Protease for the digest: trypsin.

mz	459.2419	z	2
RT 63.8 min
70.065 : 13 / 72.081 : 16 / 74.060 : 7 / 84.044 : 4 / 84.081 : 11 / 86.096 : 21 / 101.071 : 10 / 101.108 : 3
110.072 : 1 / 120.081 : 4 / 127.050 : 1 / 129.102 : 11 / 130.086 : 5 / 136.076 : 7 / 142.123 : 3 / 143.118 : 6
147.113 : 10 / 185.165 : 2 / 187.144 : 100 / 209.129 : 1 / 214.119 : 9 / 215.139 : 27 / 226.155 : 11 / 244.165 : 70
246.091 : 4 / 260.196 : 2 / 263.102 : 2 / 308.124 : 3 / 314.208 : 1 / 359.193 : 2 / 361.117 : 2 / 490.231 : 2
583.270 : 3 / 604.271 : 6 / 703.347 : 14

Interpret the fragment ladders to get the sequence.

The neutral mass is 916.469 Da for the 2+ precursor at m/z 459.2419.

y ions read from the C-terminal end; the starting point is water plus a proton (19.018):
y1 147.113: +128.095 = K
y2 244.165: +97.052 = P
y3 359.193: +115.028 = D
y4 490.231: +131.038 = M
y5 604.271: +114.040 = N
y6 703.347: +99.076 = V
Step from the last y ion to MH+: 214.13 = tentatively L/I + T, order unknown

The b series is read from the N-terminus and starts from a proton (1.007):
b2 215.139: +214.132 = tentatively L/I + T, order unknown
b3 314.208: +99.069 = V

These singly charged ions give only part of the sequence: (214.132 Da)VNMDPK.

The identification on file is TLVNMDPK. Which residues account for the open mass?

TL accounts for the 214.132 gap (calc. 214.132).
Peptide mass: 916.469 Da (calculated).

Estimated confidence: 99%
Peak identities:
70.065  immonium P
72.081  immonium V
74.060  a1
84.081  immonium K-NH3
86.096  immonium L/I
101.108  immonium K
129.102  y1-H2O
130.086  y1-NH3
147.113  y1
187.144  a2
214.119  internal VN
215.139  b2
226.155  y2-H2O
244.165  y2
246.091  internal NM
314.208  b3
359.193  y3
361.117  internal NMD
490.231  y4
604.271  y5
703.347  y6